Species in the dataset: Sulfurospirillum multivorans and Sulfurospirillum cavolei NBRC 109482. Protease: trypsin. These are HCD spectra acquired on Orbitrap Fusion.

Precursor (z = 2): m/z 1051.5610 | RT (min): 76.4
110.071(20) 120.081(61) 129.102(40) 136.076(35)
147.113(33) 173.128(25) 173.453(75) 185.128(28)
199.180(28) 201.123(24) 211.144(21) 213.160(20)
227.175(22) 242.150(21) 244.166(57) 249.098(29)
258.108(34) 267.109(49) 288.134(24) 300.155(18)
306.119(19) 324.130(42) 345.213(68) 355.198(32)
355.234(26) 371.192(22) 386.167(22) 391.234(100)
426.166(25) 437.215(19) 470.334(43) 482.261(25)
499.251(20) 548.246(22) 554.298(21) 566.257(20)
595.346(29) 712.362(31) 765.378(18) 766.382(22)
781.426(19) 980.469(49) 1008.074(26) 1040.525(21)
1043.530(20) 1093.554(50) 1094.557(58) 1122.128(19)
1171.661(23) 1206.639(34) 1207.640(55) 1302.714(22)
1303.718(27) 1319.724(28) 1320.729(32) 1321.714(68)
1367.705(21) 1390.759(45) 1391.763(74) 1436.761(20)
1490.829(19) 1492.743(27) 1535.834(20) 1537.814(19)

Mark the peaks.
y1 at 147.113, y2 at 244.166, y7 at 765.378, y9 at 980.469, y10 at 1093.554, y11 at 1206.639, y12 at 1319.724, y13 at 1390.759, b2 at 185.128, b4 at 371.192, b5 at 499.251, b7 at 712.362, y1-H2O at 129.102, y3-H2O at 355.198, int LAD at 300.155, F immonium at 120.081, y10 13C at 1094.557, y12 13C at 1320.729, y13 13C at 1391.763

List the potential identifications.
#1 ALADQNVALILSQSSAFEPK (firm)

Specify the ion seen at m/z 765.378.
The peak at m/z 765.378 belongs to y7, i.e. the last 7 residues (SSAFEPK), charge 1+.

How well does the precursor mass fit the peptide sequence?
With a calculated m/z of 1051.5600, the error comes to +0.9 ppm.